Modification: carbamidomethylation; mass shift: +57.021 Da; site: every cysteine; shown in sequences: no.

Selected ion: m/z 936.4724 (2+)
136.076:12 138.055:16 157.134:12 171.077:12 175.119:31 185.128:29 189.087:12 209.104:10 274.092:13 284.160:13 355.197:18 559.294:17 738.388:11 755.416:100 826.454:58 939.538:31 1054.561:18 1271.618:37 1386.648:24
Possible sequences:
1. LATSLDGCDIAPVQQQR - confident
Calculated mass: 1870.9207 Da
Precursor error: +5.1 ppm
Matched intensity: 87%
Backbone bonds with an ion: 9 of 16
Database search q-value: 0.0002
From protein: Perilipin 3 (PLIN3, A0A9L0SRM1)
Position in protein: 320-336
Order taken from the database: L1-A2, T3-L5, G7-C8, P12-V13
Assigned peaks: 175.12 (y1); 559.29 (y4); 755.42 (y6); 826.45 (y7); 939.54 (y8); 1054.56 (y9); 1271.62 (y11); 1386.65 (y12); 185.13 (b2); 738.39 (y6-NH3); 355.20 (b4-H2O); 157.13 (a2); 171.08 (int. TS-H2O); 189.09 (int. TS)

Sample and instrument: The sample derives from Equus caballus. The sample: material: synovial fluid; health: healthy; collection: post mortem, abattoir; extract: ProteoMiner low-abundance protein enrichment, on-bead tryptic digest. Digest: trypsin. Instrument: Q Exactive.